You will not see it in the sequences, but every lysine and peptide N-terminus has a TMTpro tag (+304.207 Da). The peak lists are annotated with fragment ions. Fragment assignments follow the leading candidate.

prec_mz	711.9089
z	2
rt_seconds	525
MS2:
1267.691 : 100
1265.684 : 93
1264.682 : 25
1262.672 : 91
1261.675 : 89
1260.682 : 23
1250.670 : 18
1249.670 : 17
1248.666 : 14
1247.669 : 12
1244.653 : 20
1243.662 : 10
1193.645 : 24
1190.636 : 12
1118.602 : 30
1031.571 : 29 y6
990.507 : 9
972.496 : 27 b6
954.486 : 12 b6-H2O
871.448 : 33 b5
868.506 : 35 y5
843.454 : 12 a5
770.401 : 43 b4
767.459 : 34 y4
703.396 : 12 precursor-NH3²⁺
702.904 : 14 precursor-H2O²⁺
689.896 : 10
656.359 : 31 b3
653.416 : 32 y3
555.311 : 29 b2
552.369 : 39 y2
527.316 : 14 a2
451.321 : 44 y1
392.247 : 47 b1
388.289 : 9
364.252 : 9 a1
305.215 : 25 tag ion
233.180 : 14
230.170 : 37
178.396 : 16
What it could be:
#1 SYTNTTK	99%
Modifications: only the fixed ones; Calculated mass: 1421.8011 Da; Precursor mass error: +1.5 ppm; Backbone bonds with an ion: 6 of 6; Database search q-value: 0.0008; Precursor neutral mass: 1421.803 Da

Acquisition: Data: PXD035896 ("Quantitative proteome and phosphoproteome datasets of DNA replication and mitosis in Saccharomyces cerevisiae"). In terms of species, the sample is from Saccharomyces cerevisiae. The study profiles proteome and phosphoproteome changes during S-phase progression and mitotic arrest in budding yeast. Triplicate cultures were synchronized in G1 with alpha factor and released into fresh medium (harvested at 30 and 40 min, early and late S-phase) or into nocodazole (harvested at 90 min, mitotic arrest). Samples were multiplexed with TMT isobaric tags. Sample details: strain: W303; material: cells; genotype: wild type; medium: YEPD (yeast extract, peptone, glucose); method: TMT isobaric labelling. Proteolysis: trypsin. The data were collected using HCD fragmentation.